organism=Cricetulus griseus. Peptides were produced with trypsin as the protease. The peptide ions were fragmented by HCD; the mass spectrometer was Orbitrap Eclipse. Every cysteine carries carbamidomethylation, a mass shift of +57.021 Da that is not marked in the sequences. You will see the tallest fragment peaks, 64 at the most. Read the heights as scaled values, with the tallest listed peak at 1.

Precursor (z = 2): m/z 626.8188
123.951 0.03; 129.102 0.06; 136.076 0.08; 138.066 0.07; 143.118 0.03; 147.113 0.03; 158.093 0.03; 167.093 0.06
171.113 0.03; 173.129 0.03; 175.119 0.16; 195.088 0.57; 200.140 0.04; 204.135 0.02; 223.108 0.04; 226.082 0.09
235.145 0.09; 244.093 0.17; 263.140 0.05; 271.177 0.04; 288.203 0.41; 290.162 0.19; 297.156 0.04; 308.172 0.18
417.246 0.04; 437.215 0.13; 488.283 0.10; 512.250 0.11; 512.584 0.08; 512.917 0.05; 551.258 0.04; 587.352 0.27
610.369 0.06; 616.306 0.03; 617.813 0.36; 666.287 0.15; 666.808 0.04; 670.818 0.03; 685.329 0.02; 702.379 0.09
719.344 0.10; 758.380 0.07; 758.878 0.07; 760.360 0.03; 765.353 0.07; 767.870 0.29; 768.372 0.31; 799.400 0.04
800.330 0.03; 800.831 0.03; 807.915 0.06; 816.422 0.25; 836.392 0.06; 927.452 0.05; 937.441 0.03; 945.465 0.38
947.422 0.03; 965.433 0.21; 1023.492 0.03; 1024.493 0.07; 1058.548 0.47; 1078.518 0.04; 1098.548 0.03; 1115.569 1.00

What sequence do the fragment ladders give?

Precursor neutral mass is 1251.623 Da (m/z 626.8188, charge state 2+).

y series, C-terminal end first, starting from the mass of water plus a proton (19.018):
y1 175.119: +156.101 = R
y2 288.203: +113.084 = L/I
y3 417.246: +129.043 = E
y4 488.283: +71.037 = A
y5 587.352: +99.069 = V
y6 702.379: +115.027 = D
y7 816.422: +114.043 = N
y8 945.465: +129.043 = E
y9 1058.548: +113.083 = L/I
y10 1115.569: +57.021 = G
Step from the last y ion to MH+: 137.06 = H

Series: b; read from: N-terminus; start: a proton (1.007):
b2 195.088: +194.081 = a gap that could be G + H
b3 308.172: +113.084 = L/I
b4 437.215: +129.043 = E
b5 551.258: +114.043 = N
b6 666.287: +115.029 = D
b7 765.353: +99.066 = V
b8 836.392: +71.039 = A
b9 965.433: +129.041 = E
b10 1078.518: +113.085 = L/I
Delta (MH+ - H2O - last b): 156.10 = R

The peptide in the match is HGLENDVAELR, at 1251.621 Da by calculation. The masses do not tell L from I, so that choice is not read from the ladders.

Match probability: 99%
Fragment assignments: 1115.569 (y10) | 195.088 (b2) | 1058.548 (y9) | 288.203 (y2) | 945.465 (y8) | 617.813 (p-H2O++) | 587.352 (y5) | 816.422 (y7) | 965.433 (b9) | 290.162 (b3-H2O) | 308.172 (b3) | 244.093 (internal-EN) | 175.119 (y1) | 666.287 (b6) | 437.215 (b4) | 488.283 (y4) | 226.082 (internal-EN-H2O) | 702.379 (y6) | 765.353 (b7) | 167.093 (a2) | 836.392 (b8) | 927.452 (y8-H2O) | 417.246 (y3) | 799.400 (y7-NH3) | 271.177 (y2-NH3) | 551.258 (b5) | 1078.518 (b10) | 143.118 (internal-GL-CO) | 171.113 (internal-GL) | 937.441 (a9) | 1098.548 (y10-NH3) | 947.422 (b9-H2O) | 158.093 (y1-NH3)